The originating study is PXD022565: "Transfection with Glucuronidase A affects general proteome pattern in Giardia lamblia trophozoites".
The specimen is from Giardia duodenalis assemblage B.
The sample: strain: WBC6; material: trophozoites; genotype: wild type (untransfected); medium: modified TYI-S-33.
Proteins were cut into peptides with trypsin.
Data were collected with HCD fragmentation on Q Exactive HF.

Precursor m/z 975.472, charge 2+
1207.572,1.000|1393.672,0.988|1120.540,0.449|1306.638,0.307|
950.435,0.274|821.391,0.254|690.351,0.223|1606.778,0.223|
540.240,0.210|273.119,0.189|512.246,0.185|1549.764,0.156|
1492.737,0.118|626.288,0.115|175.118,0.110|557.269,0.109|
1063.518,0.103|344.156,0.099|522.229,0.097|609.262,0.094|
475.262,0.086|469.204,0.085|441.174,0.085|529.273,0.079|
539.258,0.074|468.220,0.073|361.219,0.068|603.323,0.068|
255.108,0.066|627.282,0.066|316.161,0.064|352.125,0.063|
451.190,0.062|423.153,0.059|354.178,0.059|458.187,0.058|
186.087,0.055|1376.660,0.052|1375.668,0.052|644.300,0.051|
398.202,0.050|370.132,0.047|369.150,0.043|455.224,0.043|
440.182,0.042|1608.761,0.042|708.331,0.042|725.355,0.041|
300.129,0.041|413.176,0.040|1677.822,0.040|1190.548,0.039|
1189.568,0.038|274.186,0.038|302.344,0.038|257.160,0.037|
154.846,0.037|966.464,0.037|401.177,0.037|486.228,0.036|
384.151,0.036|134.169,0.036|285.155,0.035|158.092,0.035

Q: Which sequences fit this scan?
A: ASNAGGVSVSGLEMSQNSVR [confident, 99%]

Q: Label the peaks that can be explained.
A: y1-NH3 (158.09), y1 (175.12), internal-NA (186.09), b3-H2O (255.11), y2-NH3 (257.16), b3 (273.12), y2 (274.19), internal-AGGV (285.16), internal-NAGG (300.13), a4 (316.16), b4 (344.16), y3 (361.22), b5-NH3 (384.15), b5 (401.18), b6-NH3 (441.17), y4 (475.26), a7 (529.27), b7-H2O (539.26), b7-NH3 (540.24), b7 (557.27), y5 (603.32), b8-H2O (626.29), b8 (644.30), y6 (690.35), b9-H2O (725.36), y7 (821.39), y8 (950.44), precursor-H2O++ (966.46), y9 (1063.52), y10 (1120.54), y11-H2O (1189.57), y11-NH3 (1190.55), y11 (1207.57), y12 (1306.64), y13-H2O (1375.67), y13-H2O isotope (1376.66), y13 (1393.67), y14 (1492.74), y15 (1549.76), y16 (1606.78), y17 (1677.82)

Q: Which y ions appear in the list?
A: y1, y2, y3, y4, y5, y6, y7, y8, y9, y10, y11, y12, y13, y14, y15, y16 and y17.

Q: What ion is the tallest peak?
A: The peak at m/z 1207.572 belongs to y11, i.e. the last 11 residues (SGLEMSQNSVR), charge 1+.

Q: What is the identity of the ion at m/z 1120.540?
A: The identity of the m/z 1120.540 peak is y10: the last 10 residues (GLEMSQNSVR), charge 1+.